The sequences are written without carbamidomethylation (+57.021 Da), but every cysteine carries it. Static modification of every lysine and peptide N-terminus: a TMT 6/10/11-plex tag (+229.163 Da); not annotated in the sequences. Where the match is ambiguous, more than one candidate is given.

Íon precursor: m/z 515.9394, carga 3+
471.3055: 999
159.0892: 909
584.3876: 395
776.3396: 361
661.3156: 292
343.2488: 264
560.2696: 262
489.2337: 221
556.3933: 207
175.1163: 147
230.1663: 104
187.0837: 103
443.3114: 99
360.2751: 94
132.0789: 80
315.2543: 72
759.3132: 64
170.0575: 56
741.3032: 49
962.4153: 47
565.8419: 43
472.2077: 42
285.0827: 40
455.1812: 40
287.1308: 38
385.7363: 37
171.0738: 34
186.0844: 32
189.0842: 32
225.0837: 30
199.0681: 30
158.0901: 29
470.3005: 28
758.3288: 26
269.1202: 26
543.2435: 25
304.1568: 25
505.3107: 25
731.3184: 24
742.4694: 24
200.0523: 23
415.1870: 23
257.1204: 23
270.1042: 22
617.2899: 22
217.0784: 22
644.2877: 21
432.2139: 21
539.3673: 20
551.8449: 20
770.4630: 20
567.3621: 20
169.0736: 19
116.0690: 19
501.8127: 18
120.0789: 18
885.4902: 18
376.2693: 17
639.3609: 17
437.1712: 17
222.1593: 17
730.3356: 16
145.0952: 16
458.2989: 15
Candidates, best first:
1. LQIWDTAGQER (confidence 45%)
2. LQLWDTAGQER (confidence 25%)
3. IQIWDTAGQER (confidence 15%)
4. IQLWDTAGQER (confidence 10%)
Explained peaks (best match): 158.0901 y1-17; 159.0892 W immonium; 175.1163 y1; 186.0844 internal GQ; 189.0842 internal DT-28; 199.0681 internal DT-18; 217.0784 internal DT; 230.1663 tag ion; 257.1204 internal AGQ; 287.1308 y2-17; 304.1568 y2; 315.2543 a1; 343.2488 b1; 415.1870 y3-17; 432.2139 y3; 443.3114 a2; 471.3055 b2; 472.2077 y4-17; 489.2337 y4; 543.2435 y5-17; 556.3933 a3; 560.2696 y5; 567.3621 b3-17; 584.3876 b3; 644.2877 y6-17; 661.3156 y6; 742.4694 a4; 758.3288 y7-18; 759.3132 y7-17; 770.4630 b4; 776.3396 y7; 885.4902 b5; 962.4153 y8

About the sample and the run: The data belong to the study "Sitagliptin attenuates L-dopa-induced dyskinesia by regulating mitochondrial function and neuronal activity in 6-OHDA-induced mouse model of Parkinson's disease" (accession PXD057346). Derived from Mus musculus. Sample details: run type: fraction series; material: striatum; mixed conditions: vehicle + L-dopa and sitagliptin + L-dopa; fraction: fraction 01. Proteins were cut into peptides with trypsin. Precursors were fragmented using HCD; instrument: Orbitrap Exploris 240.